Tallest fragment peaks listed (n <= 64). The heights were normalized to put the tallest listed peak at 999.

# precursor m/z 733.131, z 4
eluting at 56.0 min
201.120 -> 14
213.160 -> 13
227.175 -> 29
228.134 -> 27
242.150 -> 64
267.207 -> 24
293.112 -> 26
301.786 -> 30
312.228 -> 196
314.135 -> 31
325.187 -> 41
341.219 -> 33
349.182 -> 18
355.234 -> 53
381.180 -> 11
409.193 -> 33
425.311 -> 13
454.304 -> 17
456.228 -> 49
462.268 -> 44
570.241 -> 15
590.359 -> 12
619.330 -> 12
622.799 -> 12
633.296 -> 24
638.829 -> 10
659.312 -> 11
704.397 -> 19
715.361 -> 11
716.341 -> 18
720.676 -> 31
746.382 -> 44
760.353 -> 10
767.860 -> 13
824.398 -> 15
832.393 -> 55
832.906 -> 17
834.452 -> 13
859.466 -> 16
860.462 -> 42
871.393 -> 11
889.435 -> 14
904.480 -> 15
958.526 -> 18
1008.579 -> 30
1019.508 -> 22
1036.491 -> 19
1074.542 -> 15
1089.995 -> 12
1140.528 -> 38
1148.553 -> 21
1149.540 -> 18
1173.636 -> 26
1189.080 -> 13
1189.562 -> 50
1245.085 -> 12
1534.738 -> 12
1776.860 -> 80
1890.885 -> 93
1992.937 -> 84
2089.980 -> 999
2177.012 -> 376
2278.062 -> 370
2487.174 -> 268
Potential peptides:
* VVLIQVTSPTN[Deamidated]IEEEKEDAENKISSR, 90%
Mods: deamidation on N11 | Chemical formula: C124H209N33O48 | Matched intensity: 77% | Protein match: Trehalose-6-phosphate phosphatase (SMACR_07606, A0A8S9A197) | Position in protein: 528-553 | Neutral mass: 2928.495 Da
Ions assigned:
201.120 -> 14 (n/a)
213.160 -> 13 (internal VL)
227.175 -> 29 (internal LI)
228.134 -> 27 (internal QV)
242.150 -> 64 (internal IQ)
267.207 -> 24 (n/a)
293.112 -> 26 (n/a)
301.786 -> 30 (n/a)
312.228 -> 196 (b3)
314.135 -> 31 (internal PTN[Deamidated])
325.187 -> 41 (n/a)
341.219 -> 33 (internal IQV)
349.182 -> 18 (y3)
355.234 -> 53 (internal LIQ)
381.180 -> 11 (n/a)
409.193 -> 33 (n/a)
425.311 -> 13 (b4)
454.304 -> 17 (internal VLIQ)
456.228 -> 49 (n/a)
462.268 -> 44 (y4)
570.241 -> 15 (n/a)
590.359 -> 12 (y5)
619.330 -> 12 (n/a)
622.799 -> 12 (n/a)
633.296 -> 24 (n/a)
638.829 -> 10 (y11++)
659.312 -> 11 (n/a)
704.397 -> 19 (y6)
715.361 -> 11 (n/a)
716.341 -> 18 (n/a)
720.676 -> 31 (n/a)
746.382 -> 44 (n/a)
760.353 -> 10 (n/a)
767.860 -> 13 (y13++)
824.398 -> 15 (n/a)
832.393 -> 55 (y14++)
832.906 -> 17 (n/a)
834.452 -> 13 (n/a)
859.466 -> 16 (n/a)
860.462 -> 42 (n/a)
871.393 -> 11 (n/a)
889.435 -> 14 (n/a)
904.480 -> 15 (y8)
958.526 -> 18 (n/a)
1008.579 -> 30 (n/a)
1019.508 -> 22 (y9)
1036.491 -> 19 (y18-H2O++)
1074.542 -> 15 (n/a)
1089.995 -> 12 (n/a)
1140.528 -> 38 (n/a)
1148.553 -> 21 (y10)
1149.540 -> 18 (n/a)
1173.636 -> 26 (n/a)
1189.080 -> 13 (y21++)
1189.562 -> 50 (n/a)
1245.085 -> 12 (n/a)
1534.738 -> 12 (y13)
1776.860 -> 80 (y15)
1890.885 -> 93 (n/a)
1992.937 -> 84 (y17)
2089.980 -> 999 (y18)
2177.012 -> 376 (y19)
2278.062 -> 370 (y20)
2487.174 -> 268 (y22-H2O)

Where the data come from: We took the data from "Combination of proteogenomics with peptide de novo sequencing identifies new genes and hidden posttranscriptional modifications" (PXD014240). The material is from Sordaria macrospora. The sample: strain: R19027 (wild type); genotype: wild type; genome: PRJNA391581; material: mycelium; time: 7 days; medium: BMM liquid medium; method: trypsin digestion, pH 8. Enzymatic digestion was performed using trypsin.